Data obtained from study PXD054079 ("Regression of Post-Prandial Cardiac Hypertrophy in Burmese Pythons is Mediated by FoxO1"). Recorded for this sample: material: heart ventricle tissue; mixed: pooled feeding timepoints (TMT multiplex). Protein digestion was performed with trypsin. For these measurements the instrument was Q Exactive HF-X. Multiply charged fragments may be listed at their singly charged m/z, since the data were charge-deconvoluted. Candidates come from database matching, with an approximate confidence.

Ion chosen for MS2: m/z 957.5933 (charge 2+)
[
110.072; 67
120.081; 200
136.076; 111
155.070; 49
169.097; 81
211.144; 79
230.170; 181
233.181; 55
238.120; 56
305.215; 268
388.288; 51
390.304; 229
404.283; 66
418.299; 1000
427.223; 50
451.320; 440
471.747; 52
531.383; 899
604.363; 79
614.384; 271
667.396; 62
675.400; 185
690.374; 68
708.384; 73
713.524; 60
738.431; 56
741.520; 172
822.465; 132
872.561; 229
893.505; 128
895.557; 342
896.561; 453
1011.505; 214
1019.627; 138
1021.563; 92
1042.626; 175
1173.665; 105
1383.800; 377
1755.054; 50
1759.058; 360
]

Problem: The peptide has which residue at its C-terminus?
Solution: Lysine (K).

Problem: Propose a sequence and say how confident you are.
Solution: {"[TMTpro]-ILPIMFPALYK[TMTpro]": "99%"}

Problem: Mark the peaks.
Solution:
m/z 418.299: b1
m/z 531.383: b2
m/z 451.320: y1
m/z 1383.800: y9
m/z 895.557: y5
m/z 614.384: y2
m/z 305.215: intact tag
m/z 872.561: b5
m/z 390.304: a1
m/z 120.081: imm F
m/z 1042.626: y6
m/z 741.520: b4
m/z 1019.627: b6
m/z 136.076: imm Y
m/z 1173.665: y7
m/z 169.097: internal-PA
m/z 211.144: internal-LP
m/z 713.524: a4

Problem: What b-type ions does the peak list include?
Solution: b1, b2, b4, b5 and b6.